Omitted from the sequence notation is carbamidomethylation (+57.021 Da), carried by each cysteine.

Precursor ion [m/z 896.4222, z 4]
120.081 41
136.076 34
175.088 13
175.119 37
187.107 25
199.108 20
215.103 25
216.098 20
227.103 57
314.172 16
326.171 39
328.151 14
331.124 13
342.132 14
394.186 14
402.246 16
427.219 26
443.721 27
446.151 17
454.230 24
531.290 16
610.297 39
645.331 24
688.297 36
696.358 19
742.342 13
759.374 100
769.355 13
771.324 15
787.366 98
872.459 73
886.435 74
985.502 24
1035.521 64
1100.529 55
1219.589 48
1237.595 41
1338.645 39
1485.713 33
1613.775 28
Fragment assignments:
120.081 → immonium F
136.076 → immonium Y
175.119 → y(1)
187.107 → internal VS
199.108 → b(2)
215.103 → internal VD
216.098 → internal SQ
227.103 → internal PE
314.172 → internal VVD
326.171 → internal PEV
328.151 → b(3)
331.124 → internal SQD
342.132 → internal DPE
402.246 → y(3)
427.219 → b(4)
446.151 → internal SQDD
454.230 → internal PEVQ
531.290 → y(4)
610.297 → y(9)-H2O²⁺
645.331 → y(5)
688.297 → b(6)
742.342 → y(6)-NH3
759.374 → y(6)
769.355 → b(7)-H2O
787.366 → b(7)
872.459 → y(7)
886.435 → b(8)
985.502 → b(9)
1035.521 → y(8)
1100.529 → b(10)
1219.589 → y(9)-H2O
1237.595 → y(9)
1338.645 → y(10)
1485.713 → y(11)
1613.775 → y(12)
Proposed sequence: TPEVTCVVVDVSQDDPEVQFTW(+15.99)YINNEQVR
Estimated confidence: probable, 90%
Modified residues: oxidation on W22
Elemental formula: C156H236N40O55S
Theoretical neutral mass: 3581.6620 Da
Share of listed intensity explained: 93%
Bond coverage: 19 of 29
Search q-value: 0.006

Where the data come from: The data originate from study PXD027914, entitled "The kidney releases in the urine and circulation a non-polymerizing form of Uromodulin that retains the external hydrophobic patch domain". Species of origin: Homo sapiens. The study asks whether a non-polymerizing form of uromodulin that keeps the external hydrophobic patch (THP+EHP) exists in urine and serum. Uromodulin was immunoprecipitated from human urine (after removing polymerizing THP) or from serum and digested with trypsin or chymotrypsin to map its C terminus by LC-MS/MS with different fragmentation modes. Sample conditions: material: urine; method: Orbitrap Exploris 480, FAIMS 3 compensation voltages, 180 min gradient. Digestion enzyme: trypsin. The spectra were recorded with HCD fragmentation.